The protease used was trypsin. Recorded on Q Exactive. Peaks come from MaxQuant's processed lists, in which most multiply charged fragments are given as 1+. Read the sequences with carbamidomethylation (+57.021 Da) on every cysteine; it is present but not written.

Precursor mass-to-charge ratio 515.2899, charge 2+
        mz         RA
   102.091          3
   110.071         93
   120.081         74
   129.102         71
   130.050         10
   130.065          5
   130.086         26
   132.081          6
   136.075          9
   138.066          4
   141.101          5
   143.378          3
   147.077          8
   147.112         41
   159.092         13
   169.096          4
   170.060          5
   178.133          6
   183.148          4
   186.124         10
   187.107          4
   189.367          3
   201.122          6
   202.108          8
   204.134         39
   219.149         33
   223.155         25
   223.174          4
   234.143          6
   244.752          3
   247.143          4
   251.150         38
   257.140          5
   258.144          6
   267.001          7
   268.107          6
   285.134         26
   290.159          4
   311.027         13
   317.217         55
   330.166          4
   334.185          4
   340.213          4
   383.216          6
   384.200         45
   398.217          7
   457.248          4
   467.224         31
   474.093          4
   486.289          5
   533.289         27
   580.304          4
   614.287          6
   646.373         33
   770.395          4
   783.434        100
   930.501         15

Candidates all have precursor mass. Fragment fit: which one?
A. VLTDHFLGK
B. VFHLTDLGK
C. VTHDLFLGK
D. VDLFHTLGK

Final answer: B, VFHLTDLGK.

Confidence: 99%
Annotation: 110.071 = H immonium, 120.081 = F immonium, 129.102 = y1-H2O, 130.086 = y1-NH3, 147.112 = y1, 186.124 = y2-H2O, 187.107 = y2-NH3, 204.134 = y2, 219.149 = a2, 223.155 = internal HL-CO, 247.143 = b2, 251.150 = internal HL, 257.140 = internal FH-CO, 258.144 = y5-H2O²⁺, 285.134 = internal FH, 317.217 = y3, 330.166 = internal LTD, 383.216 = y7-H2O²⁺, 384.200 = b3, 398.217 = internal FHL, 467.224 = internal HLTD, 533.289 = y5, 646.373 = y6, 783.434 = y7, 930.501 = y8